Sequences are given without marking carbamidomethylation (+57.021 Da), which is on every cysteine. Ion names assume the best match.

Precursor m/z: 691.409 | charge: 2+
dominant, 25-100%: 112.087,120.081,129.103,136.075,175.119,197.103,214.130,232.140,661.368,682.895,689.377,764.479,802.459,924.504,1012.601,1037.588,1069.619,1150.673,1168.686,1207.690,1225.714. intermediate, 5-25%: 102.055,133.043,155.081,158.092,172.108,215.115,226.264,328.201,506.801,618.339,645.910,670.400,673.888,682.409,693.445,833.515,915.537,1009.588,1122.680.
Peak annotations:
immonium R-NH3	112.087
immonium C(cam)	133.043
GP internal	155.081
y1-NH3	158.092
y1	175.119
b2-NH3	197.103
b2	214.130
y2-NH3	215.115
y2	232.140
y3-NH3	328.201
y9 2+	506.801
y5	618.339
precursor-H2O 2+	682.409
precursor-NH3 2+	682.895
y6	689.377
b7	693.445
b8	764.479
y7	802.459
y8	915.537
b9	924.504
y9	1012.601
b10	1037.588
y10	1069.619
a11	1122.680
b11	1150.673
y11	1168.686
b12	1207.690
Assignment: GRVGPLLACLLGR [0.99]
Formula: C60H108N20O15S; Monoisotopic mass: 1380.8024 Da; Explained intensity: 74%

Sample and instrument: Protease: trypsin. Instrument for these spectra: Orbitrap Exploris 480.